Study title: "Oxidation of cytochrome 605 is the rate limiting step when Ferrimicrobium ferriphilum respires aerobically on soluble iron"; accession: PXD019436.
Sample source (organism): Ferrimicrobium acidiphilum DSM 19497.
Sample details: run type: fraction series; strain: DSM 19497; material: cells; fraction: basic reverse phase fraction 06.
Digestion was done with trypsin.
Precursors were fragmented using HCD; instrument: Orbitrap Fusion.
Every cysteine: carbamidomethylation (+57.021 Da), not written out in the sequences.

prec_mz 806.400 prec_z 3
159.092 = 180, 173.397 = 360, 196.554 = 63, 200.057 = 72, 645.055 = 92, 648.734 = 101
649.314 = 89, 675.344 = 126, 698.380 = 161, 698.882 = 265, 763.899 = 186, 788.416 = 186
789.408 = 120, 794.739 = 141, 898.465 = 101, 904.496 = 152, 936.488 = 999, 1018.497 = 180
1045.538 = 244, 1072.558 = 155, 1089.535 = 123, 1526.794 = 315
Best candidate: WSNGTPFTPADVVFTFDM[Oxidation]LKK, probability 0.90
Monoisotopic mass: 2416.1773 Da
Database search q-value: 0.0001
Protein: Oligopeptide-binding protein AppA (appA2, A0A0D8FSY8)
Species: Ferrimicrobium acidiphilum
Residues the ladder does not order: W1-S2, N3-T5, P6-T8, P9-V13, T15-K21
Marked peaks:
immonium W	159.092
y13^2+	763.899
y7	898.465
y16^2+	936.488
y8	1045.538
y19^2+	1072.558
y13	1526.794